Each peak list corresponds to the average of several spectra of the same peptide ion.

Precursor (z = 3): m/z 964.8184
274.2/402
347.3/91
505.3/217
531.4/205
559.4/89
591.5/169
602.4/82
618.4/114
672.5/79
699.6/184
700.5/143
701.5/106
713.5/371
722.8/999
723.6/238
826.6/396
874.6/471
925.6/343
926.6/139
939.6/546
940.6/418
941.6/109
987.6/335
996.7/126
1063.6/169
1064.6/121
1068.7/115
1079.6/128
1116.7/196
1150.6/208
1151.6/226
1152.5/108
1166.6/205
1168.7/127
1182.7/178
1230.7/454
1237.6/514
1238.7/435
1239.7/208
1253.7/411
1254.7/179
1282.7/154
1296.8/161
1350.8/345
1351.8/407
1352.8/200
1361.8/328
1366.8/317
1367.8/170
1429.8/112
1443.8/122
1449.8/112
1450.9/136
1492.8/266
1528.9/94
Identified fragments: 591.5 -> y5 | 713.5 -> b6 | 722.8 -> b13^2+ | 826.6 -> b7 | 939.6 -> b8 | 940.6 -> b8 isotope | 996.7 -> b9 | 1063.6 -> y9 | 1064.6 -> y9 isotope | 1150.6 -> y10 | 1151.6 -> b21^2+ | 1182.7 -> b11 | 1237.6 -> y11 | 1238.7 -> y11 isotope | 1296.8 -> b12 | 1350.8 -> y12 | 1443.8 -> b13 | 1449.8 -> y13
First choice: REEAINLLGADNFVISSDTQQMEALK
Probability: 99%
Modifications: none; Molecular formula: C123H202N34O44S; Monoisotopic mass: 2891.4335 Da; Bonds covered: 12 of 25; Stretches of unproven order: R1-N6, A10-D11, D18-Q21, M22-K26

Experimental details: Sampled organism(s): Zea mays. Tandem mass spectra were obtained by HCD. The fragment scans are low resolution (about ±0.5 m/z).